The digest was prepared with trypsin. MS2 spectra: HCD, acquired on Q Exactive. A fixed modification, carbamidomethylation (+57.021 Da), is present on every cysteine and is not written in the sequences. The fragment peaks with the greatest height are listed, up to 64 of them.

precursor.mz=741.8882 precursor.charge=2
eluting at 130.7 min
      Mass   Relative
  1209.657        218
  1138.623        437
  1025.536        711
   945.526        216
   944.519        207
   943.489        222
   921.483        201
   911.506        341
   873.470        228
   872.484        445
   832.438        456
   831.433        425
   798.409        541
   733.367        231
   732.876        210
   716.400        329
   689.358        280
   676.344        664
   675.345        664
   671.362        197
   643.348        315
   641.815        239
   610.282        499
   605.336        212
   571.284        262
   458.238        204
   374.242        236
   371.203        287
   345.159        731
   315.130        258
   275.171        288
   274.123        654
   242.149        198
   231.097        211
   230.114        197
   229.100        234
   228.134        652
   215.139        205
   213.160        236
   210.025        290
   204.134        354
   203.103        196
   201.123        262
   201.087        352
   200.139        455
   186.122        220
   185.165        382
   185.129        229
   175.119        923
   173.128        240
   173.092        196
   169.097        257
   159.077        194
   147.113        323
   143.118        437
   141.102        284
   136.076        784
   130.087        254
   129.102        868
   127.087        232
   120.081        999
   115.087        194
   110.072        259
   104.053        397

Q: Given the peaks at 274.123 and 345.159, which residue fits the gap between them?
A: Spacing 71.036 -> alanine (A), residue mass 71.037.

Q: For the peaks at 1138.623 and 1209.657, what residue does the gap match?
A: Gap of 71.034 observed, consistent with residue mass 71.037 for alanine (A).

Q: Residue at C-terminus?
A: That is lysine (K).

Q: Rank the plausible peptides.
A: AAMALNLNIAEHSK, probability 99%

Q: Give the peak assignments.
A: y1-H2O (129.102), b4 (345.159), y9 (1025.536), b3 (274.123), y7 (798.409), y10 (1138.623), immonium M (104.053), y1 (147.113), y3 (371.203), y5 (571.284), immonium H (110.072), y1-NH3 (130.087), y11 (1209.657), y11²⁺ (605.336), b5 (458.238), a2 (115.087)